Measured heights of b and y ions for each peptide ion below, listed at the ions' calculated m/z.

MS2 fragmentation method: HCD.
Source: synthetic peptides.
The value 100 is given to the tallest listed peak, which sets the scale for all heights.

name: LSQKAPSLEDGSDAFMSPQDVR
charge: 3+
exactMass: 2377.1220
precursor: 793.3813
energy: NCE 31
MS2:
pico m/z 175.119, int. 22 = y1
pico m/z 201.123, int. 10 = b2
pico m/z 274.187, int. 66 = y2
pico m/z 307.666, int. 16 = y5 2+
pico m/z 313.187, int. 2 = b6 2+
pico m/z 329.182, int. 6 = b3
pico m/z 351.182, int. 2 = y6 2+
pico m/z 389.214, int. 8 = y3
pico m/z 457.277, int. 6 = b4
pico m/z 517.273, int. 6 = y4
pico m/z 528.314, int. 22 = b5
pico m/z 535.280, int. 3 = b10 2+
pico m/z 563.791, int. 4 = b11 2+
pico m/z 607.307, int. 4 = b12 2+
pico m/z 614.326, int. 64 = y5
pico m/z 625.367, int. 2 = b6
pico m/z 664.820, int. 13 = b13 2+
pico m/z 700.339, int. 11 = b14 2+
pico m/z 701.358, int. 100 = y6
pico m/z 712.399, int. 5 = b7
pico m/z 773.873, int. 3 = b15 2+
pico m/z 825.483, int. 9 = b8
pico m/z 832.398, int. 86 = y7
pico m/z 839.393, int. 2 = b16 2+
pico m/z 954.525, int. 8 = b9
pico m/z 979.467, int. 56 = y8
pico m/z 1050.504, int. 20 = y9
pico m/z 1069.552, int. 6 = b10
pico m/z 1126.574, int. 3 = b11
pico m/z 1165.531, int. 14 = y10
pico m/z 1213.606, int. 5 = b12
pico m/z 1252.563, int. 5 = y11
pico m/z 1309.584, int. 5 = y12
pico m/z 1328.633, int. 2 = b13
pico m/z 1399.670, int. 5 = b14
pico m/z 1424.611, int. 3 = y13
//

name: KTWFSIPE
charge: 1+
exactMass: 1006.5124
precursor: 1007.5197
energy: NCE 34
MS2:
pico m/z 148.060, int. 1 = y1
pico m/z 230.150, int. 13 = b2
pico m/z 245.113, int. 49 = y2
pico m/z 358.197, int. 11 = y3
pico m/z 416.229, int. 19 = b3
pico m/z 563.298, int. 39 = b4
pico m/z 592.298, int. 1 = y5
pico m/z 650.330, int. 51 = b5
pico m/z 763.414, int. 100 = b6
pico m/z 860.466, int. 3 = b7
//

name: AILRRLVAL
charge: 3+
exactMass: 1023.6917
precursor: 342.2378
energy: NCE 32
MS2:
pico m/z 132.102, int. 51 = y1
pico m/z 185.128, int. 14 = b2
pico m/z 203.139, int. 12 = y2
pico m/z 305.711, int. 100 = b5 2+
pico m/z 362.253, int. 54 = b6 2+
pico m/z 364.250, int. 36 = y6 2+
pico m/z 411.787, int. 52 = b7 2+
pico m/z 420.793, int. 49 = y7 2+
pico m/z 447.306, int. 9 = b8 2+
pico m/z 477.335, int. 26 = y8 2+
pico m/z 822.567, int. 17 = b7
//

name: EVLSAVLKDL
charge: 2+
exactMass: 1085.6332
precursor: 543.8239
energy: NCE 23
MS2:
pico m/z 132.102, int. 14 = y1
pico m/z 229.118, int. 55 = b2
pico m/z 247.129, int. 32 = y2
pico m/z 342.202, int. 18 = b3
pico m/z 373.226, int. 7 = y7 2+
pico m/z 375.224, int. 39 = y3
pico m/z 420.763, int. 4 = b8 2+
pico m/z 429.234, int. 5 = b4
pico m/z 429.768, int. 23 = y8 2+
pico m/z 478.277, int. 6 = b9 2+
pico m/z 488.308, int. 51 = y4
pico m/z 500.271, int. 8 = b5
pico m/z 587.376, int. 44 = y5
pico m/z 599.340, int. 14 = b6
pico m/z 658.413, int. 42 = y6
pico m/z 712.424, int. 10 = b7
pico m/z 745.445, int. 100 = y7
pico m/z 840.519, int. 8 = b8
pico m/z 858.529, int. 81 = y8
pico m/z 955.546, int. 14 = b9
//

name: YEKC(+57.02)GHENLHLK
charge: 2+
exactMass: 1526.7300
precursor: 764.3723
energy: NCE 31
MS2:
pico m/z 147.113, int. 12 = y1
pico m/z 260.197, int. 36 = y2
pico m/z 293.113, int. 15 = b2
pico m/z 397.256, int. 27 = y3
pico m/z 421.208, int. 6 = b3
pico m/z 445.746, int. 1 = y7 2+
pico m/z 509.706, int. 2 = b8 2+
pico m/z 510.340, int. 7 = y4
pico m/z 554.272, int. 21 = y9 2+
pico m/z 566.248, int. 2 = b9 2+
pico m/z 581.239, int. 23 = b4
pico m/z 618.319, int. 100 = y10 2+
pico m/z 624.383, int. 18 = y5
pico m/z 634.777, int. 67 = b10 2+
pico m/z 638.260, int. 6 = b5
pico m/z 682.841, int. 28 = y11 2+
pico m/z 691.320, int. 62 = b11 2+
pico m/z 753.425, int. 19 = y6
pico m/z 775.319, int. 12 = b6
pico m/z 890.484, int. 16 = y7
pico m/z 904.362, int. 9 = b7
pico m/z 947.506, int. 47 = y8
pico m/z 1018.405, int. 8 = b8
pico m/z 1107.536, int. 59 = y9
pico m/z 1131.489, int. 24 = b9
pico m/z 1235.631, int. 18 = y10
pico m/z 1268.548, int. 23 = b10
pico m/z 1381.632, int. 4 = b11
//

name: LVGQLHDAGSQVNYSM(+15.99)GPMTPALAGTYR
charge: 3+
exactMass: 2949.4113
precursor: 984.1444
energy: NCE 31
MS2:
pico m/z 175.119, int. 8 = y1
pico m/z 213.160, int. 4 = b2
pico m/z 424.735, int. 4 = y8 2+
pico m/z 496.251, int. 14 = y4
pico m/z 553.783, int. 11 = b11 2+
pico m/z 567.289, int. 20 = y5
pico m/z 589.305, int. 4 = y11 2+
pico m/z 603.317, int. 4 = b12 2+
pico m/z 648.383, int. 10 = b6
pico m/z 680.373, int. 11 = y6
pico m/z 741.870, int. 3 = b14 2+
pico m/z 751.410, int. 7 = y7
pico m/z 763.410, int. 10 = b7
pico m/z 834.447, int. 12 = b8
pico m/z 848.462, int. 100 = y8
pico m/z 891.468, int. 4 = b9
pico m/z 949.510, int. 22 = y9
pico m/z 978.500, int. 11 = b10
pico m/z 1080.551, int. 9 = y10
pico m/z 1106.559, int. 23 = b11
pico m/z 1177.603, int. 34 = y11
pico m/z 1205.627, int. 18 = b12
pico m/z 1234.625, int. 58 = y12
pico m/z 1319.670, int. 13 = b13
pico m/z 1381.660, int. 8 = y13
pico m/z 1468.692, int. 12 = y14
pico m/z 1482.734, int. 9 = b14
//

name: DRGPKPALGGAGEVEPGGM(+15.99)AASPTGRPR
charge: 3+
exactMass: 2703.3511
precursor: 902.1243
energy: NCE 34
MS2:
pico m/z 175.119, int. 6 = y1
pico m/z 243.151, int. 4 = y4 2+
pico m/z 272.135, int. 10 = b2
pico m/z 272.172, int. 16 = y2
pico m/z 329.157, int. 6 = b3
pico m/z 342.201, int. 9 = y6 2+
pico m/z 385.717, int. 4 = y7 2+
pico m/z 421.236, int. 7 = y8 2+
pico m/z 456.754, int. 5 = y9 2+
pico m/z 510.783, int. 3 = b11 2+
pico m/z 539.294, int. 4 = b12 2+
pico m/z 554.305, int. 10 = b5
pico m/z 603.815, int. 100 = b13 2+
pico m/z 635.820, int. 38 = y13 2+
pico m/z 653.349, int. 9 = b14 2+
pico m/z 683.395, int. 12 = y6
pico m/z 717.870, int. 30 = b15 2+
pico m/z 749.875, int. 5 = y15 2+
pico m/z 770.427, int. 4 = y7
pico m/z 823.418, int. 3 = b18 2+
pico m/z 841.464, int. 5 = y8
pico m/z 1076.034, int. 4 = y23 2+
pico m/z 1206.623, int. 28 = b13
pico m/z 1217.101, int. 5 = b26 2+
pico m/z 1217.119, int. 5 = y26 2+
pico m/z 1270.632, int. 7 = y13
pico m/z 1434.734, int. 31 = b15
//